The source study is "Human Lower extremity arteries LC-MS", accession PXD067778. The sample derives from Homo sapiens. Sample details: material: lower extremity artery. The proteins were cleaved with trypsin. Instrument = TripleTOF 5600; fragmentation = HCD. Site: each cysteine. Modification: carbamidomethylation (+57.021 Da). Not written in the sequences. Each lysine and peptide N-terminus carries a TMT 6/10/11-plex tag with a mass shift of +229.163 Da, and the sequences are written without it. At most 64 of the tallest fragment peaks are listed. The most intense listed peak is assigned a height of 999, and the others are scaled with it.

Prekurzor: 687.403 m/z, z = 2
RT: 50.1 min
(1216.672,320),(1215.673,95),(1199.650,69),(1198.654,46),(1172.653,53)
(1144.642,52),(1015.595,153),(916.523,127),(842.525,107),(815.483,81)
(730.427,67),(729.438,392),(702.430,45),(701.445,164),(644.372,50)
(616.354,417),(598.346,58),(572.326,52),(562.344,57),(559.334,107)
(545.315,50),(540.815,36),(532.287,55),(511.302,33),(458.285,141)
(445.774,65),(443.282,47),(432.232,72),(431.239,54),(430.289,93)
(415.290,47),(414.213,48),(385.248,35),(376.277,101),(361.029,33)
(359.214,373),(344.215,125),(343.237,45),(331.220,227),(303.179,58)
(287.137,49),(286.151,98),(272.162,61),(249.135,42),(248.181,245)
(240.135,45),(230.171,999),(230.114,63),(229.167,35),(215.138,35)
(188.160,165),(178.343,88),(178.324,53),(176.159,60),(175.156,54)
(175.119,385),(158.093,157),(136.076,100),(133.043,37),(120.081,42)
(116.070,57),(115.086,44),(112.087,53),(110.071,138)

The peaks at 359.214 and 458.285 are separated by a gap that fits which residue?
Taking the difference yields 99.071, in agreement with valine (V), residue mass 99.068.

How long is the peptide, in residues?
Peptide length = 11 residues.

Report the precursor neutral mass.
In daltons, 1372.791, from (m/z − 1.00728) × 2.

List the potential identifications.
EVTGIITQGAR
Probability: 0.99

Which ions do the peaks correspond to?
mz,ion
112.087,imm. R-NH3
158.093,y1-NH3+
175.119,y1+
215.138,internal IT
230.114,internal TQ
230.171,whole tag
272.162,internal TGI
286.151,y3-NH3+
287.137,internal TQG
303.179,y3+
331.220,a1+
359.214,b1+
385.248,internal TGII
414.213,y4-NH3+
430.289,a2+
431.239,y4+
458.285,b2+
532.287,y5+
559.334,b3+
598.346,b4-H2O+
616.354,b4+
701.445,a5+
729.438,b5+
815.483,y8+
842.525,b6+
916.523,y9+
1015.595,y10+

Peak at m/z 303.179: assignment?
m/z 303.179 represents y3+, namely the last 3 residues (GAR), charge 1+.

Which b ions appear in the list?
b1, b2, b3, b4, b5 and b6.

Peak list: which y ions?
y1, y3, y4, y5, y8, y9 and y10.